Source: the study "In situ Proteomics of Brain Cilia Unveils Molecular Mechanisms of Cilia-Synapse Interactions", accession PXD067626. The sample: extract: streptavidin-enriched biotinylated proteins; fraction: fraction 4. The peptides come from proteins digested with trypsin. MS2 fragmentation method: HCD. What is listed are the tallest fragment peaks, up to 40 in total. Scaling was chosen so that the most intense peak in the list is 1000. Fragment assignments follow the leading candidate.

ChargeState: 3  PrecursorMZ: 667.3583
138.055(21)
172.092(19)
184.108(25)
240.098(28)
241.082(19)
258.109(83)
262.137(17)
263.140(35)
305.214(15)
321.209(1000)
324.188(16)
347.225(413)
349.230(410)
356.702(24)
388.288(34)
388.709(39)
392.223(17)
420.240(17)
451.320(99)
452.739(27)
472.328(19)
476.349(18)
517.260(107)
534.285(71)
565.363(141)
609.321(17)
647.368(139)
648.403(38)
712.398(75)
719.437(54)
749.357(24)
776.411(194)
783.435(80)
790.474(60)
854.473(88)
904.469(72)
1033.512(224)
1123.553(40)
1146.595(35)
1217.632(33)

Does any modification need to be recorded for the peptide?
Yes: a TMTpro tag on the N-terminus, oxidation on M10 and a TMTpro tag on K12.

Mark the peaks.
305.21 whole tag | 356.70 y3^2+ | 392.22 y4^2+ | 420.24 b1 | 451.32 y1 | 517.26 b2-17 | 534.29 b2 | 565.36 y2 | 647.37 b3 | 648.40 y3-64 | 712.40 y3 | 719.44 y4-64 | 776.41 b4 | 783.44 y4 | 790.47 y5-64 | 854.47 y5 | 904.47 b5 | 1033.51 b6 | 1146.60 b7 | 1217.63 b8

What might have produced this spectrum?
[+304.2071]-DNLEQEIAAM[+15.9949]NK[+304.2071] (firm, 99%)

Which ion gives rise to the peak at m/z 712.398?
That's y3 at m/z 712.398, in other words the last 3 residues (MNK), charge 1+.

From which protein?
Mitofusin-2 (Mfn2, Q80U63), residues 708 to 719.

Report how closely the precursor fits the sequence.
Compared with the calculated m/z (667.3587), the error amounts to -0.5 ppm.

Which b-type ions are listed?
b1, b2, b3, b4, b5, b6, b7 and b8.